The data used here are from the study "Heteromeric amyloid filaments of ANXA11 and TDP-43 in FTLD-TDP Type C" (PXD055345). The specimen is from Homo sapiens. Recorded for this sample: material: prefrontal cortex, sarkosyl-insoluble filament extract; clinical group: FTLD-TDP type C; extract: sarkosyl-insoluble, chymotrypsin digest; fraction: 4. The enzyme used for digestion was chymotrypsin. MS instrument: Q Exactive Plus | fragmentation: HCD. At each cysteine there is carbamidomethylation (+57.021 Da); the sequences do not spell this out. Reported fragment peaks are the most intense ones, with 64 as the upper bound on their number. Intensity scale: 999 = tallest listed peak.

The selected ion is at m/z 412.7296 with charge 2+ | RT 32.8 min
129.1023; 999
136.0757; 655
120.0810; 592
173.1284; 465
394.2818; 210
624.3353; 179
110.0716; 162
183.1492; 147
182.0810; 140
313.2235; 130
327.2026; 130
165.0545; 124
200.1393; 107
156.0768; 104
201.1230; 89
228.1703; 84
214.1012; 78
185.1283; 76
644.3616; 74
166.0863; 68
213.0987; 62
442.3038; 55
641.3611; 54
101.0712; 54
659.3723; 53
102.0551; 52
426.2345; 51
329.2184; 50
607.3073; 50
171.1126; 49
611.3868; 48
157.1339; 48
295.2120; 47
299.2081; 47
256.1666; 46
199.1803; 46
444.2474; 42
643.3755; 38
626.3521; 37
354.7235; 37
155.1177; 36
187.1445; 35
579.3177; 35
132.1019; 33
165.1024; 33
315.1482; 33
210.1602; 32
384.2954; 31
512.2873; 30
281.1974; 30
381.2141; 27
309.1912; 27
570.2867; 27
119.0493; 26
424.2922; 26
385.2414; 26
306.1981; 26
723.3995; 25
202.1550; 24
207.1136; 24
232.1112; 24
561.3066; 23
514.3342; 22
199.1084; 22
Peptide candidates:
  TVKISNY [almost certain]
Molecular formula: C37H61N9O12 | Monoisotopic mass: 823.4440 Da | Precursor error: +0.8 ppm | Matched intensity: 30% | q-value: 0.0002 | Protein match: Calcyclin-binding protein (CACYBP, Q9HB71) | Taxon: Homo sapiens | Residues the ladder does not order: S5-N6
Labelled peaks: 136.0757 is immonium Y; 173.1284 is a2; 182.0810 is y1; 201.1230 is b2; 256.1666 is b5-H2O^2+; 329.2184 is b3; 424.2922 is b4-H2O; 442.3038 is b4; 607.3073 is y5-NH3; 624.3353 is y5; 626.3521 is b6-NH3; 643.3755 is b6; 723.3995 is y6